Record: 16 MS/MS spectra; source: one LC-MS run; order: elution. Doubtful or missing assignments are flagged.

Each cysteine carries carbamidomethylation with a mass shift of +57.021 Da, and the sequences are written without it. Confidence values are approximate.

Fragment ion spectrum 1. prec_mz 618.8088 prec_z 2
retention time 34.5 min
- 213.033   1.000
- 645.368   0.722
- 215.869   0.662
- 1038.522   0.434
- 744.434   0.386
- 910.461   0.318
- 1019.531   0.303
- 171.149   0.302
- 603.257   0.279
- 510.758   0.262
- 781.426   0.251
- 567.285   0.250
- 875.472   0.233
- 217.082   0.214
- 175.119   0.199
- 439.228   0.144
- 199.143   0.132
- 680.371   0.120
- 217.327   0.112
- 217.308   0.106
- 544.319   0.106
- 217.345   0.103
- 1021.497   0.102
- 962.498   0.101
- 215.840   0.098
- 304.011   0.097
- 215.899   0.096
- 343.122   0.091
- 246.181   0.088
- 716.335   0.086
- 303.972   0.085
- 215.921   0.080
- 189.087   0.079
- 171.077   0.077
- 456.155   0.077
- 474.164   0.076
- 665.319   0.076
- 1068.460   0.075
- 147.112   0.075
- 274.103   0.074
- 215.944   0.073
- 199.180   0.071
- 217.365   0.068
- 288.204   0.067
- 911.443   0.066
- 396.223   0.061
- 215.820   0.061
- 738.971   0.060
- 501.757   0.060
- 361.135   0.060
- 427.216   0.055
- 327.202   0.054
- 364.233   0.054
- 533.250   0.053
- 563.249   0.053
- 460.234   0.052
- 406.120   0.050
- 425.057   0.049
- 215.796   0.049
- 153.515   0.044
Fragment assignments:
* 175.119 = y1
* 288.204 = y2
* 544.319 = y4
* 645.368 = y5
* 744.434 = y6
* 875.472 = y7
* 962.498 = y8
* 1019.531 = y9
* 217.082 = b2
* 274.103 = b3
* 361.135 = b4
* 501.757 = y9-NH3(2+)
* 343.122 = b4-H2O
* 474.164 = b5-H2O
* 189.087 = a2
Possible sequences:
- TDGSMVTQQIR with an M+1 precursor (prob. 99%)
Modified residues: none | Formula: C49H86N16O19S | Organism: Danio rerio | Precursor neutral mass: 1235.603 Da (M+1 peak)

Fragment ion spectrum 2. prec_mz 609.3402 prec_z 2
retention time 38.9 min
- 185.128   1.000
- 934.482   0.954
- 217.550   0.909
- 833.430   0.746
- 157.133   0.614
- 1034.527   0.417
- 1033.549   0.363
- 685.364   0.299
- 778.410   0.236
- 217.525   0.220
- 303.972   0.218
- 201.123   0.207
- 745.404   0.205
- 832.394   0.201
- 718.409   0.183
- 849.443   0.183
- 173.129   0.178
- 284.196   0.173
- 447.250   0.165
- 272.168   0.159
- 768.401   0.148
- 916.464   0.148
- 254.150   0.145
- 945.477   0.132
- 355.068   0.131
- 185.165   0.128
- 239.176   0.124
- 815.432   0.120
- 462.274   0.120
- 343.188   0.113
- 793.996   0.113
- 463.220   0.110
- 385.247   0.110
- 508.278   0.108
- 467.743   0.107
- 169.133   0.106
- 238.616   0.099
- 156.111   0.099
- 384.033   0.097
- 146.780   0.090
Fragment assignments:
* 447.250 = y4
* 718.409 = y7
* 833.430 = y8
* 934.482 = y9
* 467.743 = y9(2+)
* 1033.549 = y10
* 185.128 = b2
* 284.196 = b3
* 385.247 = b4
* 815.432 = y8-H2O
* 916.464 = y9-H2O
* 508.278 = y10-H2O(2+)
* 157.133 = a2
* 173.129 = VT-CO internal
* 201.123 = VT internal
Possible sequences:
- ALVTN(+0.98)GTLAQTK (prob. 80%)
Precursor neutral mass: 1216.666 Da

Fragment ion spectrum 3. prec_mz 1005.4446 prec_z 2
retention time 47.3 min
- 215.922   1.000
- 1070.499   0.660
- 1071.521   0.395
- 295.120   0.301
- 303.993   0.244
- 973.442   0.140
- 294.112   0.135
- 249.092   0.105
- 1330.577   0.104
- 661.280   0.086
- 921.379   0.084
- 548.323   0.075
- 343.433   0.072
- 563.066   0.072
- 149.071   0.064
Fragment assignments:
* 973.442 = y9
* 1070.499 = y10
* 1330.577 = y12
* 249.092 = b2
* 661.280 = b6-H2O
* 921.379 = b8-H2O
Possible sequences:
- M(+15.99)TSETLMEPPPETADKTD with an M+1 precursor (prob. 60%)
Precursor neutral mass: 2008.875 Da (M+1 peak)

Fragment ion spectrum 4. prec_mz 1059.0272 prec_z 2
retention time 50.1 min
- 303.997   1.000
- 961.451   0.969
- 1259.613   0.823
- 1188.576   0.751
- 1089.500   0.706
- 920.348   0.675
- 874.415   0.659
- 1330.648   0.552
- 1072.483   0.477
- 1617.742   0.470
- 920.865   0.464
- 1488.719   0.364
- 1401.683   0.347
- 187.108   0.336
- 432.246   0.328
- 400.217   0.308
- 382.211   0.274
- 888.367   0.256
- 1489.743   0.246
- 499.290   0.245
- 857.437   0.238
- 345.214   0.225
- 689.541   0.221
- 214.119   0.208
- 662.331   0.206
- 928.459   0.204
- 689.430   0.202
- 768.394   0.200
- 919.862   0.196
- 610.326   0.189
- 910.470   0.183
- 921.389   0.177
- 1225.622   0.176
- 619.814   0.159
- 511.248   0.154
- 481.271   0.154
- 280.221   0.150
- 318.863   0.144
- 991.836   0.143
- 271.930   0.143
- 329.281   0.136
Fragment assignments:
* 345.214 = y3
* 432.246 = y4
* 662.331 = y6
* 874.415 = y8
* 961.451 = y9
* 1089.500 = y10
* 1188.576 = y11
* 1259.613 = y12
* 1330.648 = y13
* 1401.683 = y14
* 1488.719 = y15
* 1617.742 = y16
* 187.108 = b2
* 400.217 = b4
* 499.290 = b5
* 857.437 = b9
* 1072.483 = y10-NH3
* 382.211 = b4-H2O
* 481.271 = b5-H2O
* 610.326 = b6-H2O
* 768.394 = b8-H2O
* 910.470 = b10-H2O
* 1225.622 = b13-NH3
* 214.119 = VN internal
Possible sequences:
- SVVNVESAAAVQSPDTESPTK with an M+1 precursor (prob. 99%)
Modified residues: none | Formula: C88H146N24O36 | Organism: Danio rerio | Precursor neutral mass: 2116.040 Da (M+1 peak)

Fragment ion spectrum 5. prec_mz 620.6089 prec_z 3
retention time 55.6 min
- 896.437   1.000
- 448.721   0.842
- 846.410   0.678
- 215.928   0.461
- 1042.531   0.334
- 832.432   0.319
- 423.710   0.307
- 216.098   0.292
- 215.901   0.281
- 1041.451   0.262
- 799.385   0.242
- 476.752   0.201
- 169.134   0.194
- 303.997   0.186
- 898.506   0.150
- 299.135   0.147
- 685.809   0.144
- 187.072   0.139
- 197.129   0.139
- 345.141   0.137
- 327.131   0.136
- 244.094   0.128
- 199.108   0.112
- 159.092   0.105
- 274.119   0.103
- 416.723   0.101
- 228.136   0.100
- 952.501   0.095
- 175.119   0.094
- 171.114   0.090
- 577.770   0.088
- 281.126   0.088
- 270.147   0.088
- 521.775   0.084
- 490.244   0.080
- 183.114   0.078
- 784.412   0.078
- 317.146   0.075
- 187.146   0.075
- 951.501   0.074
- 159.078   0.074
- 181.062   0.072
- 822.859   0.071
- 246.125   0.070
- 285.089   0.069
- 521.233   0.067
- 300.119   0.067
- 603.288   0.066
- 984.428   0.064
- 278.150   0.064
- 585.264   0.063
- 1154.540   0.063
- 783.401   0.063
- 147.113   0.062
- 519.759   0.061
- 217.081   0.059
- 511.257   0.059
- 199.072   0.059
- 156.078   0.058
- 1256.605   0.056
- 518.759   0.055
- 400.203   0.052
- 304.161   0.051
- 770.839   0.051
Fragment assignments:
* 175.119 = y1
* 304.161 = y2
* 490.244 = y3
* 984.428 = y8
* 1041.451 = y9
* 521.233 = y9(2+)
* 1154.540 = y10
* 577.770 = y10(2+)
* 685.809 = y12(2+)
* 216.098 = b2
* 199.072 = b2-NH3
* 159.092 = imm(W)
Possible sequences:
- SQSWDTLGGNEGHWER with an M+1 precursor (prob. 90%)
Modified residues: none | Formula: C79H111N25O28 | Organism: Danio rerio | Precursor neutral mass: 1858.805 Da (M+1 peak)

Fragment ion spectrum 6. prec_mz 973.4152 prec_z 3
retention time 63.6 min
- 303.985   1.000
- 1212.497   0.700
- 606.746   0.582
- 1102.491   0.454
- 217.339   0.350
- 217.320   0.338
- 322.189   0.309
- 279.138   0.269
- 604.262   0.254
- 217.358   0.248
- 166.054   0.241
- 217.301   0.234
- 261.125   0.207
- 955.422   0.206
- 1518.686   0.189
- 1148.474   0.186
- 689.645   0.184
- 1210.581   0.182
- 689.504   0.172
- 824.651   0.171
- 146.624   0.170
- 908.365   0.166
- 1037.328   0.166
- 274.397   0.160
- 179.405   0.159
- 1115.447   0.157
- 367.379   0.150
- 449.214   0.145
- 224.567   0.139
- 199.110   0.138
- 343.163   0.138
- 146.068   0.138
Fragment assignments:
* 322.189 = y2
* 1115.447 = y9
* 1212.497 = y10
* 606.746 = y10(2+)
* 908.365 = y15(2+)
* 955.422 = b11
* 1102.491 = b12
* 604.262 = PYVED internal
Possible sequences:
- TSTGSAGGQHAFPYVEDPSDEEM(+15.99)ADFR with an M+1 precursor (prob. 60%)
Precursor neutral mass: 2917.224 Da (M+1 peak)

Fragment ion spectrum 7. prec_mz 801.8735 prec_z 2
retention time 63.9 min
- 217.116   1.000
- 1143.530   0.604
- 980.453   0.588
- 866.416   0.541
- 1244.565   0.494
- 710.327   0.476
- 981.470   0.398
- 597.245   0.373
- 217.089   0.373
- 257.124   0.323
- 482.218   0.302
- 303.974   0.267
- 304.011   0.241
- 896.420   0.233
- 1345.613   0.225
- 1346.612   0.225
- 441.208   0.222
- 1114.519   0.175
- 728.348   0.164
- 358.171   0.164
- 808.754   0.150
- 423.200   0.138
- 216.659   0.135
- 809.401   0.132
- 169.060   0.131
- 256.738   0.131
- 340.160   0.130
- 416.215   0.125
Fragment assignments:
* 482.218 = y3
* 597.245 = y4
* 710.327 = y5
* 809.401 = y6
* 866.416 = y7
* 980.453 = y8
* 1143.530 = y9
* 1244.565 = y10
* 1345.613 = y11
* 257.124 = b3
* 358.171 = b4
* 728.348 = y12-H2O(2+)
* 340.160 = b4-H2O
* 441.208 = b5-H2O
* 1346.612 = y11 13C
Possible sequences:
- AGQTTYNGVIDCFR with an M+1 precursor (prob. 99%)
Modified residues: only the fixed ones | Formula: C68H104N20O23S | Organism: Danio rerio | Precursor neutral mass: 1601.732 Da (M+1 peak)

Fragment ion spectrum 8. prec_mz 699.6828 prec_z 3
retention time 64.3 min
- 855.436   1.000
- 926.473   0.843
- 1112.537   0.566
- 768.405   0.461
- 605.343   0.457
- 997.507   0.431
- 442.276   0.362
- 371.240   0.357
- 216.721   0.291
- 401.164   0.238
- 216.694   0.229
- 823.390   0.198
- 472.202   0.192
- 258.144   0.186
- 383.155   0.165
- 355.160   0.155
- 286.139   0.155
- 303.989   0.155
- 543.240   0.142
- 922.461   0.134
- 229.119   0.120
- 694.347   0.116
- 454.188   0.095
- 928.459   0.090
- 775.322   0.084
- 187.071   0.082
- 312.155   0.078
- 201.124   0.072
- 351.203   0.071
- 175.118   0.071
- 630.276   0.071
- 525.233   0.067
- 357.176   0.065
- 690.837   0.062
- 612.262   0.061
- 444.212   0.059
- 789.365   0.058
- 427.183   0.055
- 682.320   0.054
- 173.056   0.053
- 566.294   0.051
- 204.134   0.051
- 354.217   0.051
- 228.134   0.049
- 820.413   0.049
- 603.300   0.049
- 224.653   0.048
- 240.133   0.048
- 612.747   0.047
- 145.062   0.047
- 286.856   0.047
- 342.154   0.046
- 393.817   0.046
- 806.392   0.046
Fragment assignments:
* 204.134 = y2
* 351.203 = y3
* 240.133 = y4(2+)
* 694.347 = y6
* 823.390 = y7
* 922.461 = y8
* 806.392 = y15(2+)
* 228.134 = b3
* 357.176 = b4
* 525.233 = b6-NH3
Possible sequences:
- AGVEQGPTTGYLVESQQFGK with an M+1 precursor (prob. 90%)
Modified residues: none | Formula: C92H142N24O32 | Organism: Danio rerio | Precursor neutral mass: 2096.027 Da (M+1 peak)

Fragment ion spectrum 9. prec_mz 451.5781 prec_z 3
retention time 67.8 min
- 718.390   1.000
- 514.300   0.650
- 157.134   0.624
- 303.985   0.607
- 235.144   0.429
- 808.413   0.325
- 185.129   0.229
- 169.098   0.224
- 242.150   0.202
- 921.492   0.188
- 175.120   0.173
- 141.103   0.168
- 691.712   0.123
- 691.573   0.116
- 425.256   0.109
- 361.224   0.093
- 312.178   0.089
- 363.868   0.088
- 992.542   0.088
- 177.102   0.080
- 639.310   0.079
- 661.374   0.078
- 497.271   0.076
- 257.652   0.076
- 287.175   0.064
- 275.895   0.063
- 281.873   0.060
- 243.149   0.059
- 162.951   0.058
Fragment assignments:
* 175.120 = y1
* 312.178 = y2
* 425.256 = y3
* 808.413 = y6
* 921.492 = y7
* 992.542 = y8
* 363.868 = y9(3+)
* 235.144 = a2
* 242.150 = AIG internal
Possible sequences:
- YVPAIGYYIHR with an M+1 precursor (prob. 99%)
Modified residues: none | Formula: C66H94N16O15 | Organism: Danio rerio | Precursor neutral mass: 1351.712 Da (M+1 peak)

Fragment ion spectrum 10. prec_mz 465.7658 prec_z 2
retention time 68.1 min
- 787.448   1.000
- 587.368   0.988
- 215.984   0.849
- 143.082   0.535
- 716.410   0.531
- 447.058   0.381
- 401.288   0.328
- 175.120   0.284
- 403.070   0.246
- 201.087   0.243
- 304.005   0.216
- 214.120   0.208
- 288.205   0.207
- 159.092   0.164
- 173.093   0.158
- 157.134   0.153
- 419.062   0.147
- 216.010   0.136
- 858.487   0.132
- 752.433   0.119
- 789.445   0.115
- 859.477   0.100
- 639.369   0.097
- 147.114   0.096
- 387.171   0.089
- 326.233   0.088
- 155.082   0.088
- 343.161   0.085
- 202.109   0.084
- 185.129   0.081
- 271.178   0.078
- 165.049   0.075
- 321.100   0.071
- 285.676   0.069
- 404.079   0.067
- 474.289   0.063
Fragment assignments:
* 175.120 = y1
* 288.205 = y2
* 401.288 = y3
* 587.368 = y4
* 716.410 = y5
* 787.448 = y6
* 858.487 = y7
* 143.082 = b2
* 214.120 = b3
* 343.161 = b4
* 271.178 = y2-NH3
* 285.676 = y4-NH3(2+)
* 173.093 = AE-CO internal
* 201.087 = AE internal
* 159.092 = imm(W)
Possible sequences:
- AAAEWLLR with an M+1 precursor (prob. 99%)
Modified residues: none | Formula: C43H68N12O11 | Organism: Danio rerio | Precursor neutral mass: 929.517 Da (M+1 peak)

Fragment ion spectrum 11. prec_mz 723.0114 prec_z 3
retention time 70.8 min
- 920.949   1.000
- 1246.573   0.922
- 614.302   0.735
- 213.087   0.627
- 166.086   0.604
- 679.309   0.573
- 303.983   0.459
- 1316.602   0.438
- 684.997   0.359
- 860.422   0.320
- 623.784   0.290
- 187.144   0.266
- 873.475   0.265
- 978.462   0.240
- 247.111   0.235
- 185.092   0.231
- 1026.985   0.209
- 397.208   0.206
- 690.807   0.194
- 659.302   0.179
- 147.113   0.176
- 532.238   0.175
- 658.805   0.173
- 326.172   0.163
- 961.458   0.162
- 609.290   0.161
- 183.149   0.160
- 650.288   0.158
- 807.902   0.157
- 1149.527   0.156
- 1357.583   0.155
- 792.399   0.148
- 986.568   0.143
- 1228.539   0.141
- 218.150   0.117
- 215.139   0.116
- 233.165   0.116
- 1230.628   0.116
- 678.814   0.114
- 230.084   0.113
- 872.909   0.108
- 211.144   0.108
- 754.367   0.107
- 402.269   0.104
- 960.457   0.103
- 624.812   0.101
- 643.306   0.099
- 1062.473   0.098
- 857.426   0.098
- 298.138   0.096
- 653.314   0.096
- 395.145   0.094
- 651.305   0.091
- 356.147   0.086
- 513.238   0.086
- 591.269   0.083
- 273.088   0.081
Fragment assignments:
* 513.238 = y4
* 650.288 = y5
* 860.422 = y7
* 1062.473 = y9
* 1149.527 = y10
* 1246.573 = y11
* 623.784 = y11(2+)
* 960.457 = y17(2+)
* 247.111 = b2
* 532.238 = b5
* 679.309 = b6
* 792.399 = b7
* 1228.539 = y11-H2O
* 1357.583 = y12-NH3
* 678.814 = y12-H2O(2+)
* 326.172 = DPI internal
Possible sequences:
- VM(+15.99)EGVFIQPSSDPIHHDEL with an M+1 precursor (prob. 99%)
Modified residues: oxidation on M2 | Formula: C95H144N24O32S | Organism: Danio rerio | Precursor neutral mass: 2166.012 Da (M+1 peak)

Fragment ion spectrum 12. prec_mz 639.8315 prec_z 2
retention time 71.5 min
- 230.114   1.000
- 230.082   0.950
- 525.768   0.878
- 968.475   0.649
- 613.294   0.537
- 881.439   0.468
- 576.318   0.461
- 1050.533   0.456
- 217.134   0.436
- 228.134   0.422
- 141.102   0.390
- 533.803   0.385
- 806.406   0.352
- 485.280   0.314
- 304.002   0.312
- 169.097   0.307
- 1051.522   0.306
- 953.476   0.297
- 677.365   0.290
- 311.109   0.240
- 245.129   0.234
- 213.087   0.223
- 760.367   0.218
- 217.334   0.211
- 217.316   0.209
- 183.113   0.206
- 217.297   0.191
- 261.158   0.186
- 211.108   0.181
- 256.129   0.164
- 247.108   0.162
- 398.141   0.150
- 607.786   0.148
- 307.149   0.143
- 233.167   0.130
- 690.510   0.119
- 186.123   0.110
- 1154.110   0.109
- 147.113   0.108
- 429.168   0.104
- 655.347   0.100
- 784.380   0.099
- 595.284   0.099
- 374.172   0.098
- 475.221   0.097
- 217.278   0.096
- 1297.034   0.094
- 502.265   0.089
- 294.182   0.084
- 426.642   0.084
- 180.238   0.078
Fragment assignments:
* 147.113 = y1
* 261.158 = y2
* 576.318 = y5
* 677.365 = y6
* 806.406 = y7
* 953.476 = y8
* 1050.533 = y9
* 525.768 = y9(2+)
* 228.134 = b2
* 211.108 = b2-NH3
* 374.172 = PFE internal
* 475.221 = PFET internal
Possible sequences:
- LNPFETPAFNK with an M+1 precursor (prob. 99%)
Modified residues: none | Formula: C60H88N14O17 | Organism: Danio rerio | Precursor neutral mass: 1277.648 Da (M+1 peak)

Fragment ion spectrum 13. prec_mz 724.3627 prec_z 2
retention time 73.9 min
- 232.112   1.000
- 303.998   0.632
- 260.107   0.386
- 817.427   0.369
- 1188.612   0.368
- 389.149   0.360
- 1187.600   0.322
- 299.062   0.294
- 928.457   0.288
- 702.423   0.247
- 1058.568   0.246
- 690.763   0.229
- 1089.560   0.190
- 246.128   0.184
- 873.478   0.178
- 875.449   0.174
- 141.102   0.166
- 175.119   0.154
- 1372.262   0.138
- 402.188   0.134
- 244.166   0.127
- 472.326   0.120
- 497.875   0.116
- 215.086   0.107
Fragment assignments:
* 817.427 = y7
* 1058.568 = y9
* 1187.600 = y10
* 260.107 = b2
* 389.149 = b3
* 928.457 = y8-NH3
* 232.112 = a2
* 1188.612 = y10 13C
Possible sequences:
- CVELQGLLEEEK with an M+1 precursor (prob. 85%)
Modified residues: only the fixed ones | Formula: C61H103N15O23S | Organism: Danio rerio | Precursor neutral mass: 1446.711 Da (M+1 peak)

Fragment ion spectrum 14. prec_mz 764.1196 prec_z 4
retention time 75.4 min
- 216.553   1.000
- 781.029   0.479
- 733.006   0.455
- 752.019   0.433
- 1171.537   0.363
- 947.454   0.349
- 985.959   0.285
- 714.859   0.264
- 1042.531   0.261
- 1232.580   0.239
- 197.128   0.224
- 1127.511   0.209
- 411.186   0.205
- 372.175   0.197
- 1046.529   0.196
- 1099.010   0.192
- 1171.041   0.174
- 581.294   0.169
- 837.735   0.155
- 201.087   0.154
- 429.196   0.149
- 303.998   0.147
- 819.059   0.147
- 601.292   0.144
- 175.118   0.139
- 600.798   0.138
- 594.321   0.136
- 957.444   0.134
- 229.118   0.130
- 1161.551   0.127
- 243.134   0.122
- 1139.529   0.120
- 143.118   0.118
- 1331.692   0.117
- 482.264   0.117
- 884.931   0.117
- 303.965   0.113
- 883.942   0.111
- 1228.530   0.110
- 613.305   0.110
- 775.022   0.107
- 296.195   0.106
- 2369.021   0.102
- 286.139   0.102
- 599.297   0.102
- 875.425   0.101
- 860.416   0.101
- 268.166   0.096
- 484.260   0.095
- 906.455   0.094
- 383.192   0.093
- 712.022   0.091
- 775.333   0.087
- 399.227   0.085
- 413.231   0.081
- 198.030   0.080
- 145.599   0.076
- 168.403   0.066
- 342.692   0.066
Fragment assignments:
* 175.118 = y1
* 413.231 = y3
* 484.260 = y4
* 613.305 = y5
* 883.942 = y15(2+)
* 957.444 = y16(2+)
* 985.959 = y17(2+)
* 1099.010 = y19(2+)
* 733.006 = y19(3+)
* 1127.511 = y20(2+)
* 752.019 = y20(3+)
* 1171.041 = y21(2+)
* 781.029 = y21(3+)
* 837.735 = y23(3+)
* 875.425 = y24(3+)
* 201.087 = b2
* 429.196 = b4
* 599.297 = b6
* 411.186 = b4-H2O
* 581.294 = b6-H2O
* 286.139 = DLG internal
* 372.175 = EEL internal
* 1171.537 = y21(2+) 13C
Possible sequences:
- EALDLGISGPEGM(+15.99)EISRPEELEAEATHR with an M+1 precursor (prob. 99%)
Modified residues: oxidation on M13 | Formula: C127H206N36O49S | Organism: Danio rerio | Precursor neutral mass: 3052.449 Da (M+1 peak)

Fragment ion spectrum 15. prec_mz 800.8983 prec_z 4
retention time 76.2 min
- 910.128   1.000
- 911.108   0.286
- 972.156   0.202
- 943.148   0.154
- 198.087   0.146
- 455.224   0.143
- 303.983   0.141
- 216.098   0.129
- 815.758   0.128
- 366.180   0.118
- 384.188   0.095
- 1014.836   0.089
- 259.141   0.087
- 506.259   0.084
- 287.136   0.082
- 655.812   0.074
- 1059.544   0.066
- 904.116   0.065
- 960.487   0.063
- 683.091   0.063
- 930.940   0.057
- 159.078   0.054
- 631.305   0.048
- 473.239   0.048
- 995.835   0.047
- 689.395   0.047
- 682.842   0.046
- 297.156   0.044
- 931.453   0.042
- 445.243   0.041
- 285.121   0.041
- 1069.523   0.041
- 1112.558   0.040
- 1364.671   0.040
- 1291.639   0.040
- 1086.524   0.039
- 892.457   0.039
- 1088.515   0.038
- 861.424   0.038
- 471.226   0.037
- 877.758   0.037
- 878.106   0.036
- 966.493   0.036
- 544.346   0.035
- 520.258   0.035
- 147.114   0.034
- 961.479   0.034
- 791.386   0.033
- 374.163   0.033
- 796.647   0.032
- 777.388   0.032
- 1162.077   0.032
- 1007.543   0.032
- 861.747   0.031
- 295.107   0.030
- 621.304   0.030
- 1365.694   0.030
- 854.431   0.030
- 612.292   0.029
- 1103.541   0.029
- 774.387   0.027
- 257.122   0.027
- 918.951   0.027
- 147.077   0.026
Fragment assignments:
* 147.114 = y1
* 506.259 = y4
* 297.156 = y5(2+)
* 892.457 = y8
* 1086.524 = y10
* 612.292 = y11(2+)
* 655.812 = y12(2+)
* 930.940 = y17(2+)
* 1088.515 = y20(2+)
* 815.758 = y22(3+)
* 877.758 = y24(3+)
* 1364.671 = y25(2+)
* 910.128 = y25(3+)
* 943.148 = y26(3+)
* 972.156 = y27(3+)
* 995.835 = y28(3+)
* 1014.836 = y29(3+)
* 159.078 = b2
* 216.098 = b3
* 287.136 = b4
* 374.163 = b5
* 473.239 = b6
* 931.453 = b28(3+)
* 198.087 = b3-H2O
* 455.224 = b6-H2O
* 1007.543 = b11-H2O
* 259.141 = a4
* 445.243 = a6
* 796.647 = parent-NH3(4+)
Possible sequences:
- ASGASVPADLRPFAPPLQDSHGHAEVSPFDK (prob. 99%)
Modified residues: none | Formula: C142H214N40O45 | Organism: Danio rerio | Precursor neutral mass: 3199.564 Da

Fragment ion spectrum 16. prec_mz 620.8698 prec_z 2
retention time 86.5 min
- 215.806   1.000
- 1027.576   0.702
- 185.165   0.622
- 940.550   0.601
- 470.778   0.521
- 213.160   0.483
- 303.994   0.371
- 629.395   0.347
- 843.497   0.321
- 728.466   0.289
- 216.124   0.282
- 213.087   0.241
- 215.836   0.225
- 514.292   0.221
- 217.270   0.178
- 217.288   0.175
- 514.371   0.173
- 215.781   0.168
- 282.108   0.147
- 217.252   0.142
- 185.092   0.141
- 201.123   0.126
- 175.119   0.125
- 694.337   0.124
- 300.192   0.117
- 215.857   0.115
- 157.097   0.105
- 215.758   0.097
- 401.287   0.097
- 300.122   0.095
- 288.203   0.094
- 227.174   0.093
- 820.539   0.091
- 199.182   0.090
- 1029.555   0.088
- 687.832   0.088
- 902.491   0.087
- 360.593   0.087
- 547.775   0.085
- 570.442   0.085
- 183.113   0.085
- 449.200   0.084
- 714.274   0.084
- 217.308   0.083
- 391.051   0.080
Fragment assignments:
* 175.119 = y1
* 288.203 = y2
* 401.287 = y3
* 514.371 = y4
* 629.395 = y5
* 728.466 = y6
* 843.497 = y7
* 940.550 = y8
* 470.778 = y8(2+)
* 1027.576 = y9
* 514.292 = y9(2+)
* 213.160 = b2
* 300.192 = b3
* 185.165 = a2
* 157.097 = SP-CO internal
* 183.113 = LS-H2O internal
* 185.092 = SP internal
* 199.182 = II-CO internal
* 201.123 = LS internal
* 213.087 = PD internal
* 227.174 = II internal
Possible sequences:
- VLSPDVDIILR with an M+1 precursor (prob. 99%)
Modified residues: none | Formula: C56H98N14O17 | Organism: Danio rerio | Precursor neutral mass: 1239.725 Da (M+1 peak)

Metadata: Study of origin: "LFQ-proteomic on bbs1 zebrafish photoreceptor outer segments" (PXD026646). The sample comes from Danio rerio. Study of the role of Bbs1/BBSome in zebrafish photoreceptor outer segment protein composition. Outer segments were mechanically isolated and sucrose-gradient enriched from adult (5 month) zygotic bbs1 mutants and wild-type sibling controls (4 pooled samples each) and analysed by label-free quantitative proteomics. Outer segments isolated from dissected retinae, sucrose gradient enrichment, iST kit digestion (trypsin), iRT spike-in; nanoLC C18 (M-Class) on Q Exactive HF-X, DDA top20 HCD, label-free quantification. The protease here was trypsin. The fragments were produced by HCD.